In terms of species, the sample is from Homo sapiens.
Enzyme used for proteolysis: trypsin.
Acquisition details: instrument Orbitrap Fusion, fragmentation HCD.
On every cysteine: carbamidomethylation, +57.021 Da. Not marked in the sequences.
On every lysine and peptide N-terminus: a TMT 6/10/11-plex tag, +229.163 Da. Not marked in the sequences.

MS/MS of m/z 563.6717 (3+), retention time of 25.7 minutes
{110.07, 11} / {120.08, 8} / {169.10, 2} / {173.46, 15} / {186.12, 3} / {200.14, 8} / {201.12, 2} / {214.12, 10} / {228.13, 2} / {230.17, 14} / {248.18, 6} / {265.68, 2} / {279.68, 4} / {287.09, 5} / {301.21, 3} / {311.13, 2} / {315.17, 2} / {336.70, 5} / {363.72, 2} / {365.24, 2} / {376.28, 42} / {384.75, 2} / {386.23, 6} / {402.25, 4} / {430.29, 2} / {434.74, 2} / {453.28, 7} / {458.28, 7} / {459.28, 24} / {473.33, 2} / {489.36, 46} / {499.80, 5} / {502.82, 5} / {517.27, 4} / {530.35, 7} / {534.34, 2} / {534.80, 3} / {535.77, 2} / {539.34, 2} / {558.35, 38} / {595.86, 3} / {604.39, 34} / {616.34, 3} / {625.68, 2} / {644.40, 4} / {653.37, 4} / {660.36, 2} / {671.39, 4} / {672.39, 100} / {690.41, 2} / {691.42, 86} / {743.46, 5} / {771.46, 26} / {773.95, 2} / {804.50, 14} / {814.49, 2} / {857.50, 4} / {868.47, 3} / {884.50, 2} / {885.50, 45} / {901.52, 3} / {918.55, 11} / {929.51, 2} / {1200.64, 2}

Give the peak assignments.
376.28 is y1 +K; 489.36 is y2 +L; 604.39 is y3 +D; 691.42 is y4 +S; 804.50 is y5 +I; 918.55 is y6 +N; 301.21 is b1 +A; 402.25 is b2 +T; 459.28 is b3 +G; 558.35 is b4 +V; 672.39 is b5 +N; 771.46 is b6 +V; 885.50 is b7 +N; 1200.64 is b10 +ISD; 901.52 is y6-NH3; 868.47 is b7-NH3; 530.35 is a4; 644.40 is a5; 743.46 is a6; 857.50 is a7; 186.12 is internal VN-CO; 200.14 is internal NI-CO; 201.12 is internal IS; 214.12 is internal VN; 228.13 is internal NI; 315.17 is internal NIS; 230.17 is tag ion

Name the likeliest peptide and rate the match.
ATGVNVNISDLK
Confidence: 99%
Alternative assignments: none found